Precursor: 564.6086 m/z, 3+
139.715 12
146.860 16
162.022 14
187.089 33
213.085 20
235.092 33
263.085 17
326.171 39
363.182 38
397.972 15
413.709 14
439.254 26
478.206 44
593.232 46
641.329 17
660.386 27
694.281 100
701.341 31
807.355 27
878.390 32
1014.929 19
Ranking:
1) MMPDILLALTDDMGR, probability 99%
Formula: C71H122N18O23S3
Calculated monoisotopic mass: 1690.8092 Da
Error: -3.1 ppm
Explained intensity: 73%
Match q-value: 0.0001
Source protein: Lecithin retinol acyltransferase (LRAT, O95237)
Protein positions: 73-87
Taxon: Homo sapiens
Residues the ladder does not order: P3-L6, M13-R15
What each peak is:
y3	363.182
y4	478.206
y5	593.232
y6	694.281
y7	807.355
y8	878.390
b2	263.085
b6	701.341
a2	235.092
int(PD)	213.085
int(PDI)	326.171
int(PDIL)	439.254

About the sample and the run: Taxon: Homo sapiens. Sample conditions: material: retinal pigment epithelium, organelle-enriched fraction; clinical group: no AMD (Minnesota Grading System stage 1). The peptides result from digestion with trypsin. Source instrument: Orbitrap Fusion Lumos.